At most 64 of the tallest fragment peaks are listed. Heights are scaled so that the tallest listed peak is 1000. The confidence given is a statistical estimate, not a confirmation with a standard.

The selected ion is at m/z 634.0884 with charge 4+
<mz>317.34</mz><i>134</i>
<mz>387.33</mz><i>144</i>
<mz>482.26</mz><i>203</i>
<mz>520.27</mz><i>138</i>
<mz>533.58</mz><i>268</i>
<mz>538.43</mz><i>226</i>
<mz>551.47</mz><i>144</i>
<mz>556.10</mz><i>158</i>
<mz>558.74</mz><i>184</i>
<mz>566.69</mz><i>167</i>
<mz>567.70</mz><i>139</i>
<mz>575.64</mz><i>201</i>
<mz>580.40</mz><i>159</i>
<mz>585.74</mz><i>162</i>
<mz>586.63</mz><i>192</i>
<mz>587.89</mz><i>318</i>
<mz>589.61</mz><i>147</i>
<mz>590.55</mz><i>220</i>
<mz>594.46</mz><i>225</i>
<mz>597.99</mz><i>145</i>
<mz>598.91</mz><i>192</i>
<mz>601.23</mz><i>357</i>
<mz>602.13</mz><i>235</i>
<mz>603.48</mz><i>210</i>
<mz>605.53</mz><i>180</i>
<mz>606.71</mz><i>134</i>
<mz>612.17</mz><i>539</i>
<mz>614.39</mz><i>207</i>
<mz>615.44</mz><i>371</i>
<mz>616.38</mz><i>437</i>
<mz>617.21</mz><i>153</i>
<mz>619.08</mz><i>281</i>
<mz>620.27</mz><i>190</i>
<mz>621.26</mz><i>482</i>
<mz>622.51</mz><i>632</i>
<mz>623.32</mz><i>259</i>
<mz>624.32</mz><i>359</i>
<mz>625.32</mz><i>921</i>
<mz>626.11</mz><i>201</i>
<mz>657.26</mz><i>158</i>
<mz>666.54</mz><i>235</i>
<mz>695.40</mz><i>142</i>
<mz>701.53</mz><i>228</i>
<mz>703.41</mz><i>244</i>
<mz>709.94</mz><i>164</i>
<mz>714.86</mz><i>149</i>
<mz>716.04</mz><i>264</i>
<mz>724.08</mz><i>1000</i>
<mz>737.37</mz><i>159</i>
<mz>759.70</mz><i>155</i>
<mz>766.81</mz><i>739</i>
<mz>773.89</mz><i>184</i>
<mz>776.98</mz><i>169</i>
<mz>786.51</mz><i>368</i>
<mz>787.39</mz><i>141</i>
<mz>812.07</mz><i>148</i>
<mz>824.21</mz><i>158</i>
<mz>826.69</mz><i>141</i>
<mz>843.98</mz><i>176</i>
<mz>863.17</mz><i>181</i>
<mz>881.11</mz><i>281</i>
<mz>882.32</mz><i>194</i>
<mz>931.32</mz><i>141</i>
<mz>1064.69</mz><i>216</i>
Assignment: QHVPVLVNEDMVGHKLGEFAGTR 98%
Calculated mass: 2532.2907 Da; Precursor error: +13.3 ppm; Share of listed intensity explained: 16%; Bonds covered: 7 of 22; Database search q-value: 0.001; Measured neutral mass: 2532.324 Da; Order not shown by the fragments: Q1-V3, P4-V7, D10-G13, H14-L16, G17-E18, F19-R23
Peak annotations: b7²⁺ or y4-NH3 = 387.33, y5 = 551.47, y16³⁺ = 587.89, b13²⁺ = 709.94, y20³⁺ = 724.08, y7 = 737.37, y14²⁺ = 759.70, y15²⁺ = 824.21, y16²⁺ = 881.11

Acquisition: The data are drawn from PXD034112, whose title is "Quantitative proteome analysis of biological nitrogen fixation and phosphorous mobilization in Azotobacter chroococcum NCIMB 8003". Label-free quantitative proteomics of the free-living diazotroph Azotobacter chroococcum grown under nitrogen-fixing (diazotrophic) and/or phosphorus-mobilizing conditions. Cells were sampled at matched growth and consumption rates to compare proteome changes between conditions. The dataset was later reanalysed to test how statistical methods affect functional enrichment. Experimental condition: organism: Azotobacter chroococcum; strain: NCIMB 8003; material: cells. The protein sample was treated with trypsin for digestion. Spectra were acquired by CID fragmentation; the instrument was Orbitrap Fusion. Fragment m/z values are accurate only to about 0.5.